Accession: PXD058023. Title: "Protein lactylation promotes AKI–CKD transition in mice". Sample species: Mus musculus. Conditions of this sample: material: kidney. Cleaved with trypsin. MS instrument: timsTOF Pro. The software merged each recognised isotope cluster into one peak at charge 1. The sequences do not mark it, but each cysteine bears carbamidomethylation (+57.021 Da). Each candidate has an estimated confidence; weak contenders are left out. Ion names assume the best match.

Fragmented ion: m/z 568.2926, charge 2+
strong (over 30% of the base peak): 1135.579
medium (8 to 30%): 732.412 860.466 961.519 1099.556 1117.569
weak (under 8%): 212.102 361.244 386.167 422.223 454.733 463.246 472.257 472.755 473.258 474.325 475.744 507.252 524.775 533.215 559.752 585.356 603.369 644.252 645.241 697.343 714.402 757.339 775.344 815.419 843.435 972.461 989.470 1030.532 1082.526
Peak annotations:
361.244,y2
474.325,y3
603.369,y4
732.412,y5
860.466,y6
961.519,y7
524.775,y8++
533.215,b5
775.344,b7
989.470,b8
585.356,y4-H2O
714.402,y5-H2O
843.435,y6-NH3
422.223,y6-NH3++
472.257,y7-H2O++
472.755,y7-NH3++
1030.532,y8-H2O
386.167,b4-H2O
644.252,b6-H2O
645.241,b6-NH3
757.339,b7-H2O
972.461,b8-NH3
1135.579,precursor
473.258,y7-NH3++ 13C
Possible sequences:
1. SSTQEEIK[+86.0368]K 90%
Mods: hydroxyisobutyrylation on K8; Elemental formula: C47H82N12O20; Cleavages seen: 8 of 8; Protein's organism: Mus musculus